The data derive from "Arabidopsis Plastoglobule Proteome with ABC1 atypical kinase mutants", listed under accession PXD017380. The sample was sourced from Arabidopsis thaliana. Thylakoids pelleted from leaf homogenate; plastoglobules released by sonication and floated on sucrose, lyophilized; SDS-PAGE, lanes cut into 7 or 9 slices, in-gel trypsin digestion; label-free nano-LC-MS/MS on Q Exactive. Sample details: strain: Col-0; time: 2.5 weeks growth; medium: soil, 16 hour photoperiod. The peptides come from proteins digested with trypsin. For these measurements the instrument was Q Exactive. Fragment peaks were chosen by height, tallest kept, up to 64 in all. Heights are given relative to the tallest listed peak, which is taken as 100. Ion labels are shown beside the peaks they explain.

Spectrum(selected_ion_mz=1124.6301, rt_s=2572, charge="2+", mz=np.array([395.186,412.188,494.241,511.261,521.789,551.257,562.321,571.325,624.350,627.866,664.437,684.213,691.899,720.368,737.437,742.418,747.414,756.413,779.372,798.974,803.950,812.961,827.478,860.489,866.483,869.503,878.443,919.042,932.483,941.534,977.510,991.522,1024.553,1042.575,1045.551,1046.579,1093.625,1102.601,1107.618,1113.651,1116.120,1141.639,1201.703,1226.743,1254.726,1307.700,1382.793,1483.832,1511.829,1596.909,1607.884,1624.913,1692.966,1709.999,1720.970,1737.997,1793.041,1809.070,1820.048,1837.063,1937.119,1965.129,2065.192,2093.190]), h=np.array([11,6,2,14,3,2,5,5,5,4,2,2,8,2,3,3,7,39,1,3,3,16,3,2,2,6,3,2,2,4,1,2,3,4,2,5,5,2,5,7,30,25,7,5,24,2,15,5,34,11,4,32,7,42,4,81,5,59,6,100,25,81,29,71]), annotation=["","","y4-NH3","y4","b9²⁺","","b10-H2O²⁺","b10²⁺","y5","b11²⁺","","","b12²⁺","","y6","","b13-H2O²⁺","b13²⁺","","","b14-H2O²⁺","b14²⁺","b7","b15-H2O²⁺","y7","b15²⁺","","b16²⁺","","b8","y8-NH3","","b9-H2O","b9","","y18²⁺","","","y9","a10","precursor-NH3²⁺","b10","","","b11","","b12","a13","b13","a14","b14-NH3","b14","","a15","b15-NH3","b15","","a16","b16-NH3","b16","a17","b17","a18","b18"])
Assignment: RPIPSIYNTVLQELIVQQH [near certain, 99%]
Modified residues: none | Calculated monoisotopic mass: 2247.2376 Da | Mass error: +3.6 ppm | Bond coverage: 13 of 18 | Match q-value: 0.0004 | Observed mass: 2247.246 Da | Cleavage: one end was not made by the enzyme | Stretches of unproven order: P2-Y7